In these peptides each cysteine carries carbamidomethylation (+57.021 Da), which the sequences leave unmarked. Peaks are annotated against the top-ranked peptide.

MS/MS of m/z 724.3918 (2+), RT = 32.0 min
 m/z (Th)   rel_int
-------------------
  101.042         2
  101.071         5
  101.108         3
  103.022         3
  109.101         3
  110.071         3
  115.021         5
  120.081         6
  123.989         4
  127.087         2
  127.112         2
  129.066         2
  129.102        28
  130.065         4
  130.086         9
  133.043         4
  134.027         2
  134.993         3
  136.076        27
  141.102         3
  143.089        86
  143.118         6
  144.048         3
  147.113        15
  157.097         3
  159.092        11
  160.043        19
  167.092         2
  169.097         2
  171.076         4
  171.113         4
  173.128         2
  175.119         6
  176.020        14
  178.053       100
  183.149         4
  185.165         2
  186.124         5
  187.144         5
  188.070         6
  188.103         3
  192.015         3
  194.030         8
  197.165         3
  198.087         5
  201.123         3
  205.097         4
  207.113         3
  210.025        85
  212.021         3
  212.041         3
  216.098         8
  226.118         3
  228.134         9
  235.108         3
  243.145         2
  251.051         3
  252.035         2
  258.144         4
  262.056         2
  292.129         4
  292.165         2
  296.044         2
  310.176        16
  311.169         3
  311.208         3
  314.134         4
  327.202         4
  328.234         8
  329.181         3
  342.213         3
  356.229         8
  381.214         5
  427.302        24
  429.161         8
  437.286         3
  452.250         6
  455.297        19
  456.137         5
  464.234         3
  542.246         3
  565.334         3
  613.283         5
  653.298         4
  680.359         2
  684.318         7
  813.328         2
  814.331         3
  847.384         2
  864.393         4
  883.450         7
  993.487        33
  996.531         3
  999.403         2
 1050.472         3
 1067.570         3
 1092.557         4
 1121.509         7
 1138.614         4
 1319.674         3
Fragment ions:
| m/z | ion |
|---|---|
| 147.113 | y1+ +K |
| 310.176 | y2+ +Y |
| 381.214 | y3+ +A |
| 452.250 | y4+ +A |
| 565.334 | y5+ +L |
| 680.359 | y6+ +D |
| 993.487 | y9+ +PTD |
| 1092.557 | y10+ +V |
| 1319.674 | y13+ +GGL |
| 186.124 | b2+ +KG |
| 243.145 | b3+ +G |
| 356.229 | b4+ +L |
| 455.297 | b5+ +V |
| 327.202 | b7++ +PT |
| 883.450 | b9+ +DD |
| 996.531 | b10+ +L |
| 1067.570 | b11+ +A |
| 1138.614 | b12+ +A |
| 129.102 | y1-H2O+ |
| 130.086 | y1-NH3+ |
| 292.165 | y2-H2O+ |
| 169.097 | b2-NH3+ |
| 226.118 | b3-NH3+ |
| 437.286 | b5-H2O+ |
| 101.108 | a1+ |
| 328.234 | a4+ |
| 427.302 | a5+ |
| 228.134 | internal GGL |
| 314.134 | internal PTD |
| 429.161 | internal PTDD |
| 542.246 | internal PTDDL |
| 613.283 | internal PTDDLA |
| 136.076 | imm(Y) |
Plausible peptides:
1. KGGLVPTDDLAAYK, confident
Modifications: none
Calculated mass: 1446.7718 Da
Explained intensity: 34%
Backbone bonds with an ion: 12 of 13
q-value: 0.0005
Residues whose order the peaks leave open: P6-T7
Another precursor seems to contribute: NTIAWDADVSTEK, charge 2, m/z 725.35; its peaks: b2+ 216.098, b3+ 329.181, y4+ 464.234, y8+ 864.393, y9+ 1050.472, y10+ 1121.509

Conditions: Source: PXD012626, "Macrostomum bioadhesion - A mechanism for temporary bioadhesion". Species sampled: Macrostomum lignano. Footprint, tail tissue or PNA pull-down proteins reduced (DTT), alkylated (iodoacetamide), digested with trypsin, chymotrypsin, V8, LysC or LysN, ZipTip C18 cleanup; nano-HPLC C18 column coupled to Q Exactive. Sample details: strain: DV1; material: adhesive footprints. Digestion: trypsin. The peptide ions were fragmented by HCD; the mass spectrometer was Q Exactive.